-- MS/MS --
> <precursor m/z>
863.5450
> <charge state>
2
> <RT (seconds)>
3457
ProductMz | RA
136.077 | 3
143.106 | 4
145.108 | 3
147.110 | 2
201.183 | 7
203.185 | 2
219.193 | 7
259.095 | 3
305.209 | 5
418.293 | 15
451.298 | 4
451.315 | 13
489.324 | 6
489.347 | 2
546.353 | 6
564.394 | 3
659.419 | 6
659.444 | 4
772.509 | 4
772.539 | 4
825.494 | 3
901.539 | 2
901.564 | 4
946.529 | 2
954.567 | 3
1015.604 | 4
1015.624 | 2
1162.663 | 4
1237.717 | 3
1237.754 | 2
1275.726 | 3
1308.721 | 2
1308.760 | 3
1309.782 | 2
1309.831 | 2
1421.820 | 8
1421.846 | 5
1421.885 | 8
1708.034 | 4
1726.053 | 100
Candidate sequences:
#1 [iTRAQ8plex]-LAGLLENFIK[iTRAQ8plex] (prob. 0.99)
Modified residues: an iTRAQ 8-plex tag on the N-terminus and an iTRAQ 8-plex tag on K10
Calculated monoisotopic mass: 1725.0650 Da
Bonds covered: 9 of 9
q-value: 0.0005
Neutral mass: 1725.075 Da
Stretches of unproven order: none
Identified fragments: 451.315 [y1], 564.394 [y2], 825.494 [y4], 954.567 [y5], 1237.754 [y8], 1308.760 [y9], 418.293 [b1], 489.324 [b2], 546.353 [b3], 659.444 [b4], 772.509 [b5], 901.564 [b6], 1015.604 [b7], 1162.663 [b8], 1275.726 [b9], 1726.053 [prec], 305.209 [whole tag]

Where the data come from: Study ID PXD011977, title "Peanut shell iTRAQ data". The sample derives from Arachis hypogaea. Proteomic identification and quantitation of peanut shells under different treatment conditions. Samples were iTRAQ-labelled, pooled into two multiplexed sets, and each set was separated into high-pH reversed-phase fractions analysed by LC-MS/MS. Experimental condition: run type: fraction series; material: shell; extract: high-pH reversed-phase peptide fraction; itraq channels: mixed treatment conditions. Protein digestion was performed with trypsin. The experiment used TripleTOF 5600 as its mass spectrometer.